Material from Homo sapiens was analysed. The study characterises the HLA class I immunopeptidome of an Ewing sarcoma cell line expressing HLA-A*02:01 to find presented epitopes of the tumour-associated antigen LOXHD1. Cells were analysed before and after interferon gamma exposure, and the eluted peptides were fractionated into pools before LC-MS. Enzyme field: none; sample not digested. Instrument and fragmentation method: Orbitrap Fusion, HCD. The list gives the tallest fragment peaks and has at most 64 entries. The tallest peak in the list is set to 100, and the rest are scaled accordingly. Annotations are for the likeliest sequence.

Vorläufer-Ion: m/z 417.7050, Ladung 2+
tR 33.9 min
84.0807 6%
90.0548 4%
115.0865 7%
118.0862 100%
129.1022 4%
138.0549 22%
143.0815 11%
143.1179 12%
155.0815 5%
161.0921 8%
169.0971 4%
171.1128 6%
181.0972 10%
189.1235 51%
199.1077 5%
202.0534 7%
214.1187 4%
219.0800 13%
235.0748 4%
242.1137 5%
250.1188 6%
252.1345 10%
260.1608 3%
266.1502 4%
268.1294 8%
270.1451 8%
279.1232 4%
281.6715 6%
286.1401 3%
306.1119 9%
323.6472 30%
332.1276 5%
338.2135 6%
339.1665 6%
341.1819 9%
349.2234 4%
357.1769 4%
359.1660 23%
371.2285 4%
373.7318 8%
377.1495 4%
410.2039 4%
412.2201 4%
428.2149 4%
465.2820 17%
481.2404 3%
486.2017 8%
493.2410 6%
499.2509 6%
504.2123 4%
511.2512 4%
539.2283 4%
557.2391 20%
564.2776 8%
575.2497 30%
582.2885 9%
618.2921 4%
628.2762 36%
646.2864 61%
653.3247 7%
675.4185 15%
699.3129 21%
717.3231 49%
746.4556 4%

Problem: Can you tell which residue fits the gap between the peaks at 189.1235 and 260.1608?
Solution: Gap: 71.0373 | Match: alanine (A) | Residue mass: 71.0371

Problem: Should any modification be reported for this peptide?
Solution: Yes, it bears oxidation on M2.

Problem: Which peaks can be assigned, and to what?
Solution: y1 +V = 118.09 | y2 +A = 189.12 | y3 +A = 260.16 | b2 +AM(ox) = 219.08 | b3 +S = 306.11 | b5 +PT = 504.21 | b6 +A = 575.25 | b7 +A = 646.29 | b8 +A = 717.32 | y2-H2O = 171.11 | b2-CH4SO = 155.08 | b3-CH4SO = 242.11 | b4-CH4SO = 339.17 | b5-H2O = 486.20 | b6-CH4SO = 511.25 | b6-H2O = 557.24 | b7-CH4SO = 582.29 | b7-H2O = 628.28 | b8-CH4SO = 653.32 | b8-H2O = 699.31 | a7 = 618.29 | internal-AA-CO = 115.09 | internal-AA = 143.08 | internal-PT-H2O = 181.10 | internal-PT = 199.11 | internal-AAA = 214.12 | internal-M(ox)S = 235.07 | internal-PTA-H2O = 252.13 | internal-SPT-H2O = 268.13 | internal-PTA = 270.15 | internal-SPT = 286.14 | internal-M(ox)SP = 332.13 | internal-PTAA = 341.18 | internal-SPTA = 357.18 | internal-PTAAA = 412.22

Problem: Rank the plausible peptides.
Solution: AM(ox)SPTAAAV (0.99)
Likely also present: KAPPAPLAA, 2+, precursor 418.26. Ions: y1 = 90.05 | y2 = 161.09 | y4 = 371.23 | b5 = 465.28 | b7 = 675.42 | b8 = 746.46